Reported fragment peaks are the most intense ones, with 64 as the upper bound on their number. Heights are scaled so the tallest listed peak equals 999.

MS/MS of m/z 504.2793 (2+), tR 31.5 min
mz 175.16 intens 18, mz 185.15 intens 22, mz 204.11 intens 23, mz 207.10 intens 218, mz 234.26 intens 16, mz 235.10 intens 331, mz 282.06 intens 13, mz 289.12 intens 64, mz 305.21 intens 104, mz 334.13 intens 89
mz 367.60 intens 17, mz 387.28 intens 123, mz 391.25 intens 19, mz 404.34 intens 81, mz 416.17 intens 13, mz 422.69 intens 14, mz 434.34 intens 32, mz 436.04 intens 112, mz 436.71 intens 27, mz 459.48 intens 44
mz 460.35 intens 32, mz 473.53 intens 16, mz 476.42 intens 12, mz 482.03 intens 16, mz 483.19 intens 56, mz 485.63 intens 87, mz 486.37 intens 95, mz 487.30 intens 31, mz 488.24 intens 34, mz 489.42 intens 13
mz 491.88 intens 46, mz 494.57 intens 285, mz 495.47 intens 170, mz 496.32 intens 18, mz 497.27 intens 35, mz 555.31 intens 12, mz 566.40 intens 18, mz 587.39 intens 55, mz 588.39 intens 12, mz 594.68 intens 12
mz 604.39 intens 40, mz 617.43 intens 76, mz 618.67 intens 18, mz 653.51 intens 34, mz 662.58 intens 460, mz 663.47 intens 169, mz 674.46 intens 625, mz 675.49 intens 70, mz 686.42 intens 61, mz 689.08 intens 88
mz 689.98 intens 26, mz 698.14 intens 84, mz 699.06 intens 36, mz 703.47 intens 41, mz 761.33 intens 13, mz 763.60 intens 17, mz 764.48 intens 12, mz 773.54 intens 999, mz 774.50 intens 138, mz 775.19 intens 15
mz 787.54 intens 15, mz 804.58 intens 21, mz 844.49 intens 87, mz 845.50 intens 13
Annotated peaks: 204.11 y2 +GK; 305.21 y3 +T; 404.34 y4 +V; 617.43 y6 +NV; 674.46 y7 +G; 773.54 y8 +V; 844.49 y9 +A; 235.10 b2 +YA; 334.13 b3 +V; 604.39 b6 +GNV; 703.47 b7 +V; 804.58 b8 +T; 486.37 y5-NH3; 488.24 b5-NH3; 587.39 b6-NH3; 686.42 b7-NH3; 207.10 a2; 387.28 y4-NH3 or y8++; 489.42 b5-NH3 isotope; 588.39 b6-NH3 isotope; 774.50 y8 isotope; 845.50 y9 isotope
First choice: YAVGNVVTGK, 99%
Modified residues: none
Formula: C45H74N12O14
Monoisotopic mass: 1006.5447 Da
Cleavages seen: 7 of 9
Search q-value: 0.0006

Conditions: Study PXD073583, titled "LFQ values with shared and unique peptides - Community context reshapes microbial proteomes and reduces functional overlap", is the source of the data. Cell pellets sonicated, proteins separated by SDS-PAGE with in-gel digestion, or S-Trap plus basic pH reversed-phase fractionation for pairwise pellets; supernatants enriched with StrataClean beads then gel. C18 nanoLC, CID data-dependent MS/MS on LTQ Orbitrap, Velos Pro or Elite. Recorded for this sample: medium: YCFA medium. Peptides were produced with trypsin as the protease. Tandem mass spectra were obtained by CID. Fragment tolerance: 0.5 m/z.